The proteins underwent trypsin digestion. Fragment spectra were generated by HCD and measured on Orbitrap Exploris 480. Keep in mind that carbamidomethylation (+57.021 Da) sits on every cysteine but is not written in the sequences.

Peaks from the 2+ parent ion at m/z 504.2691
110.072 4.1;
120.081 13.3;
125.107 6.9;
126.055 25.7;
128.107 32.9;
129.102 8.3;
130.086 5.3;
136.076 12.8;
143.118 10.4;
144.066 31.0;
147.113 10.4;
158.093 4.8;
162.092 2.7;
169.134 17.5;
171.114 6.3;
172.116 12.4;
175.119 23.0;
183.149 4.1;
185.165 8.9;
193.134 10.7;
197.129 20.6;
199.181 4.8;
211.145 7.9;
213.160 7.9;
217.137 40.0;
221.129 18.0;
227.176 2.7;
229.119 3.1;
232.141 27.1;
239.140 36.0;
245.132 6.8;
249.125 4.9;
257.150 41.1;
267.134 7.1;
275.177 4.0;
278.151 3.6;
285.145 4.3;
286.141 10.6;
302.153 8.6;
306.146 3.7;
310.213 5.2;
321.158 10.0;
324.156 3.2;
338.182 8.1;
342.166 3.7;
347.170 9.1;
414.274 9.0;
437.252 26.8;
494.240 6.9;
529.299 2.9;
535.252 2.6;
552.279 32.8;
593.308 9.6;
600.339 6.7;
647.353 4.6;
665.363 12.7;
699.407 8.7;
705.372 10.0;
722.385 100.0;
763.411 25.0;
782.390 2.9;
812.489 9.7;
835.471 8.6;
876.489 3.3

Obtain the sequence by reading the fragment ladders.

A precursor at m/z 504.2691 with charge 2+ means a neutral mass of 1006.524 Da.

y series, reading in from the C-terminus, initial value water plus a proton (19.018):
y1 175.119: +156.101 = R
y2 232.141: +57.022 = G
y3 347.170: +115.029 = a gap consistent with D
y4 494.240: +147.070 = F
y5 593.308: +99.068 = V
y7 763.411: +170.103 = a gap (could be A + V, or G + L/I, in either order)
y8 876.489: +113.078 = L/I
Difference between MH+ and the last y ion: 131.04 = M

b series, read from the N-terminus, beginning at a proton (1.007):
b2 245.132: +244.125 = a gap (could be F + P, or L/I + M, in either order)
b3 302.153: +57.021 = G

Joining the ladders at b 302.153 and y 593.308: 113.08 = L/I

Sequence with mass gaps: MLGLVF(115.029 Da)GR. I and L are not distinguished.

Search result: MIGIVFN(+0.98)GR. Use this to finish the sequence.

N(+0.98) accounts for the 115.029 gap (calc. 115.027).
Total: 1006.527 Da calculated, 1006.524 Da from the precursor.

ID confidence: 0.99
Annotation: 120.08 [F immonium], 158.09 [y1-NH3], 175.12 [y1], 217.14 [a2], 232.14 [y2], 245.13 [b2], 302.15 [b3], 347.17 [y3], 494.24 [y4], 593.31 [y5], 763.41 [y7], 876.49 [y8]